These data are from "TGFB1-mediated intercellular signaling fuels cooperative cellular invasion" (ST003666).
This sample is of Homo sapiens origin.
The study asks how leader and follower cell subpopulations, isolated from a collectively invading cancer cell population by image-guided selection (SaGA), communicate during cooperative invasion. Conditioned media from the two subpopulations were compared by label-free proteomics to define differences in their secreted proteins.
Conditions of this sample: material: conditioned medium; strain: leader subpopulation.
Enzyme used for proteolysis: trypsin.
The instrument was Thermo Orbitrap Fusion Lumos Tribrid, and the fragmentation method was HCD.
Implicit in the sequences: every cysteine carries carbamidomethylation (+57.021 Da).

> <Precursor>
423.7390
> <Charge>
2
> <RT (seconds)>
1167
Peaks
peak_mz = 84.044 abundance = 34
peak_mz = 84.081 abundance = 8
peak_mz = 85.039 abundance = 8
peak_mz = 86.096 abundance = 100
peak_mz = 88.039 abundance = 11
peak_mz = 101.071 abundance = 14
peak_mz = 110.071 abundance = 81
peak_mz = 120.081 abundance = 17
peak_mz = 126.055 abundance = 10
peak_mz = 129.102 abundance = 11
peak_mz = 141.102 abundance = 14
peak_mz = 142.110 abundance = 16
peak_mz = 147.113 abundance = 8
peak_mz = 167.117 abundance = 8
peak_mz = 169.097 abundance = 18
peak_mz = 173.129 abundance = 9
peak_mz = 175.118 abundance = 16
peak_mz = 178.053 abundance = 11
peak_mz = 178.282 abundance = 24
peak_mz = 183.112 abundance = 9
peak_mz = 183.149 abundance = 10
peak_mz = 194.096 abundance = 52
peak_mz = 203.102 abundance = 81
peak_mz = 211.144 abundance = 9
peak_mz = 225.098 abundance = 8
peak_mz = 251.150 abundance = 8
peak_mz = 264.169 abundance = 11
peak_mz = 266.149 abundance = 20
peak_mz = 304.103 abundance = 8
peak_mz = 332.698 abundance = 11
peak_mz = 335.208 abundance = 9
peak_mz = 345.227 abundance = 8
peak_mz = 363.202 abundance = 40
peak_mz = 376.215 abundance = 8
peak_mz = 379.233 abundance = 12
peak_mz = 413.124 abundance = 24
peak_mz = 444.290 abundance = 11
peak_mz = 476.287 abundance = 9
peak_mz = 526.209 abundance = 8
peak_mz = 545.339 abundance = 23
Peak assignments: 86.10 (L/I immonium); 203.10 (y2); 363.20 (internal-PPPA); 266.15 (internal-PPA); 169.10 (b2); 141.10 (a2); 379.23 (b4); 88.04 (y1-H2O); 264.17 (b3-H2O); 476.29 (b5)
Best hit: APLPPPAPS, probability 0.95
Mods: none | Elemental formula: C40H63N9O11 | Monoisotopic mass: 845.4647 Da | Precursor error: -1.5 ppm | Share of listed intensity explained: 40% | Specificity: one end was not made by the enzyme